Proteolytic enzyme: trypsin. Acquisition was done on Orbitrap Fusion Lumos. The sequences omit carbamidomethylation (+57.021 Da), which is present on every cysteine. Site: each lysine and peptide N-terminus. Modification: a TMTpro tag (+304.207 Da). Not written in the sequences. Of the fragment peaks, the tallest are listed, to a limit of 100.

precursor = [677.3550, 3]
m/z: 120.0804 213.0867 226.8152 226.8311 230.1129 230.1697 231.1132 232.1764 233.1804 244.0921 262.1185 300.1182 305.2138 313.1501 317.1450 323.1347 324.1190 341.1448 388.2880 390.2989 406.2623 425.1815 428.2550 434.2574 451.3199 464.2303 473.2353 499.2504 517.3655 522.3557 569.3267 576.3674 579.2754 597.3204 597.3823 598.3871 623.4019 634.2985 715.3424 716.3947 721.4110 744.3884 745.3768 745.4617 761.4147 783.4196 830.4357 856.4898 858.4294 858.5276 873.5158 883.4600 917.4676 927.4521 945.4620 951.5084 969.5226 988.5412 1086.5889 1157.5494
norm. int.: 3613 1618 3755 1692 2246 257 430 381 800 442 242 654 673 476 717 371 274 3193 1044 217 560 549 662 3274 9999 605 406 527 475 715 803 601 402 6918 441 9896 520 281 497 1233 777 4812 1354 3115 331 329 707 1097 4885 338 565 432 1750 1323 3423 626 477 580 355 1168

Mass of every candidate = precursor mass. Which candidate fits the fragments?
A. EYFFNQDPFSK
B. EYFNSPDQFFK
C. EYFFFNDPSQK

B; EYFNSPDQFFK. Looking at matched b and y ions, we get 4 for A, 11 for B and 4 for C.

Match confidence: secure, 99%
Peaks accounted for: y1 (451.3199); y2 (598.3871); y3 (745.4617); y4 (873.5158); y5 (988.5412); b1 (434.2574); b2 (597.3204); b3 (744.3884); b4 (858.4294); b5 (945.4620); b7 (1157.5494); y4-NH3 (856.4898); b5-H2O (927.4521); a1 (406.2623); a2 (569.3267); a3 (716.3947); a4 (830.4357); a5 (917.4676); PD internal (213.0867); DQ internal (244.0921); FN internal (262.1185); SPD internal (300.1182); PDQ internal (341.1448); YFN internal (425.1815); imm. F (120.0804); whole tag (305.2138)